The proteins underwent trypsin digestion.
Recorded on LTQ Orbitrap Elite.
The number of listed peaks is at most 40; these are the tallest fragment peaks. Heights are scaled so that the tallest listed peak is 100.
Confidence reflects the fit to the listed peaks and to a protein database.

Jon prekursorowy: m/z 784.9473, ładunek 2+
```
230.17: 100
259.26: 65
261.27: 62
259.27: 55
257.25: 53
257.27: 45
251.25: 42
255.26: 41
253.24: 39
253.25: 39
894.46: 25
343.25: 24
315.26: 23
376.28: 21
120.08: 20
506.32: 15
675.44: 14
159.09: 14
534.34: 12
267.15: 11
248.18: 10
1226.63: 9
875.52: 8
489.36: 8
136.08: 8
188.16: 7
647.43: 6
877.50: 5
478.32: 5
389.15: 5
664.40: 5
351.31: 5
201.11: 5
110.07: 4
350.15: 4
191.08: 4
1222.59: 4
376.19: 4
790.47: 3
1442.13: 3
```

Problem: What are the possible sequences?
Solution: (tmt)-IYWSDWLK(tmt)
Reliability: confident, 99%

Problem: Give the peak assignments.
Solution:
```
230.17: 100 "cleaved tag"
259.26: 65 "none"
261.27: 62 "none"
259.27: 55 "none"
257.25: 53 "none"
257.27: 45 "none"
251.25: 42 "none"
255.26: 41 "none"
253.24: 39 "none"
253.25: 39 "none"
894.46: 25 "b5"
343.25: 24 "b1"
315.26: 23 "a1"
376.28: 21 "y1"
120.08: 20 "none"
506.32: 15 "b2"
675.44: 14 "y3"
159.09: 14 "imm. W"
534.34: 12 "none"
267.15: 11 "none"
248.18: 10 "none"
1226.63: 9 "y7"
875.52: 8 "none"
489.36: 8 "y2"
136.08: 8 "imm. Y"
188.16: 7 "none"
647.43: 6 "none"
877.50: 5 "y5"
478.32: 5 "a2"
389.15: 5 "int WSD"
664.40: 5 "a3"
351.31: 5 "none"
201.11: 5 "none"
110.07: 4 "none"
350.15: 4 "none"
191.08: 4 "none"
1222.59: 4 "none"
376.19: 4 "none"
790.47: 3 "y4"
1442.13: 3 "none"
```

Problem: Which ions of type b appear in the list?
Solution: b1, b2 and b5.

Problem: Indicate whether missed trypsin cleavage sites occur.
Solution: It has none.

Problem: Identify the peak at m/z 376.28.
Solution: At m/z 376.28: y1, corresponding to the last residue (K), charge 1+.

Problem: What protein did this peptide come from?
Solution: Sortilin-related receptor (MGAL_10B015520, A0A8B6DU92), residues 978 to 985.